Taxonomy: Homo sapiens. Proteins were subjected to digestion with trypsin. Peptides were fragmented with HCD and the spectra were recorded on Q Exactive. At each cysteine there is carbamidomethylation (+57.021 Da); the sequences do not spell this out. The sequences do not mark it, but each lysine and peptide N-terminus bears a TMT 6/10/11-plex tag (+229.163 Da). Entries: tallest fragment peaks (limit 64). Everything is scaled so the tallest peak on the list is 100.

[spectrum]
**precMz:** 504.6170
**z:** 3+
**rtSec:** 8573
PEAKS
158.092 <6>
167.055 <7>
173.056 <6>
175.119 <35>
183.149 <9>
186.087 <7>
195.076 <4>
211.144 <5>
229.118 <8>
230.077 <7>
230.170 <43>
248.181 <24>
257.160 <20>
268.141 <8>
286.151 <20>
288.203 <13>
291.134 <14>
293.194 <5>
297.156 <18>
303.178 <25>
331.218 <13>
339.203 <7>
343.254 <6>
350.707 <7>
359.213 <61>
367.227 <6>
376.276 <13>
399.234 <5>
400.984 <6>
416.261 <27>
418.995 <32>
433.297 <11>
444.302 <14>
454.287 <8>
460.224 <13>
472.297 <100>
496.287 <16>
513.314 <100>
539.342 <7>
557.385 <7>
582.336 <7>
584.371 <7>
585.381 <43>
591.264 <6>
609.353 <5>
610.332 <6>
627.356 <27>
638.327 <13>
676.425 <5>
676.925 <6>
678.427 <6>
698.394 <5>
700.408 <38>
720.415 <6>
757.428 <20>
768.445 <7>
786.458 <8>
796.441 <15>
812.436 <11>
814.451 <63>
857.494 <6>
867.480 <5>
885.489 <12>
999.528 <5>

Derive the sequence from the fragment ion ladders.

Neutral mass 1510.829 Da (precursor m/z 504.6170, 3+).

Stepping through the y ions from the C-terminus, beginning from water plus a proton (19.018):
y1 175.119: +156.101 = R
y2 303.178: +128.059 = Q
y3 416.261: +113.083 = L/I
y4 513.314: +97.053 = P
y5 627.356: +114.042 = N
y6 698.394: +71.038 = A
y? 812.436: +114.042 = a gap consistent with N, or G + G
Intact peptide (MH+) less the final y ion: 699.40 = a gap that this step does not resolve

Take a proton (1.007) as the start and read the b series from the N-terminus:
b1 359.213: +358.206 = E with the terminal +229.16
b2 472.297: +113.084 = L/I
b3 585.381: +113.084 = L/I
b4 700.408: +115.027 = D
b5 757.428: +57.020 = G
b6 814.451: +57.023 = G
b7 885.489: +71.038 = A
b8 999.528: +114.039 = N

Peptide match ELLDGGANPLQR; calc. mass 1510.831 Da. These steps cannot tell L from I.

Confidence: 0.99
Labelled peaks: 175.12 (y1), 303.18 (y2), 416.26 (y3), 513.31 (y4), 257.16 (y4²⁺), 627.36 (y5), 698.39 (y6), 812.44 (y8), 359.21 (b1), 472.30 (b2), 585.38 (b3), 700.41 (b4), 757.43 (b5), 814.45 (b6), 885.49 (b7), 999.53 (b8), 158.09 (y1-NH3), 286.15 (y2-NH3), 399.23 (y3-NH3), 496.29 (y4-NH3), 610.33 (y5-NH3), 454.29 (b2-H2O), 796.44 (b6-H2O), 867.48 (b7-H2O), 331.22 (a1), 444.30 (a2), 557.39 (a3), 786.46 (a6), 857.49 (a7), 173.06 (internal-DG), 183.15 (internal-PL-CO), 186.09 (internal-AN), 211.14 (internal-PL), 229.12 (internal-LD), 230.08 (internal-DGG), 339.20 (internal-PLQ), 230.17 (whole tag)